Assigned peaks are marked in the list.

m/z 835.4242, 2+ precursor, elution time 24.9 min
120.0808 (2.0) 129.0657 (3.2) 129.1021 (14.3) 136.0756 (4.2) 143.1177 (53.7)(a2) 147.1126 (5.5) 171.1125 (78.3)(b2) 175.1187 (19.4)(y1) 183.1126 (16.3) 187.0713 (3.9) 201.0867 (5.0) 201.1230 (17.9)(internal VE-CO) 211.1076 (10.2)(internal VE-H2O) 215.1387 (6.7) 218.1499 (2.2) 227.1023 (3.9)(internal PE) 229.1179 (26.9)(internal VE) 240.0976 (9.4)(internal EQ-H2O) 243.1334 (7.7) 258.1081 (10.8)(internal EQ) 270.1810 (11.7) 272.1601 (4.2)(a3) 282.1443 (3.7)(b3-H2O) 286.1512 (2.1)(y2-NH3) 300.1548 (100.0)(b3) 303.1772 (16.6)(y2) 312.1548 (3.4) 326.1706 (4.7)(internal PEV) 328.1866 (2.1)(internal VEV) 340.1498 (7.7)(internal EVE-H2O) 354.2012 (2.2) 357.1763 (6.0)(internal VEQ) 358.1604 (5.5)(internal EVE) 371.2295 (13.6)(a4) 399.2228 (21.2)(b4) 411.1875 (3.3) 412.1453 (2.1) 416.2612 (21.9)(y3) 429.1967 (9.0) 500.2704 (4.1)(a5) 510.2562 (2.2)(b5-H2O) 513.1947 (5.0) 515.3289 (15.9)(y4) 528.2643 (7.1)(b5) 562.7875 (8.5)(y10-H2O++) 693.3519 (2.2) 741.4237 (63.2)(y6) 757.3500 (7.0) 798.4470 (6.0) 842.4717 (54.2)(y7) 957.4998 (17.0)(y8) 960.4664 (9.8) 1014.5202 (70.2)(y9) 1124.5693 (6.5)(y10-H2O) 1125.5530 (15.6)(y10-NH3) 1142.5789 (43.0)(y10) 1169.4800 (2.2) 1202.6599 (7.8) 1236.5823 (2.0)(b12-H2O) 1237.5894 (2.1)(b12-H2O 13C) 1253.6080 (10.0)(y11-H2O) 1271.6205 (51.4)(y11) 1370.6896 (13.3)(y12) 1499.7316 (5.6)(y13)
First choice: AVEVEQGDTPEVLQR
Confidence: near certain
Chemical formula: C70H116N20O27 | Error: +1.2 ppm | Explained intensity: 85% | Bonds covered: 12 of 14 | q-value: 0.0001 | Protein match: Phosphoribosylglycinamide formyltransferase (purN, C7G6J7) | Location: 160-174 | Organism: Roseburia intestinalis | Precursor neutral mass: 1668.834 Da | Residues the ladder does not order: A1-V2, P10-E11

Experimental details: Organism: Roseburia intestinalis L1-82. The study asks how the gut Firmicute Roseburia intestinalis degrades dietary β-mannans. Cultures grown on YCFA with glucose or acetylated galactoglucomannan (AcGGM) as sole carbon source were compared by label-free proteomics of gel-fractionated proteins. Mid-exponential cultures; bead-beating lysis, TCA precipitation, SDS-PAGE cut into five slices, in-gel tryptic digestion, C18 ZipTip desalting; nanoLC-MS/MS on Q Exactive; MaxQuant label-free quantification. Sample details: strain: L1-82; genome: PRJNA30005; medium: YCFA with 0.5% glucose; time: mid-exponential phase. The digest was prepared with trypsin. Tandem mass spectra were obtained on Q Exactive by means of HCD fragmentation.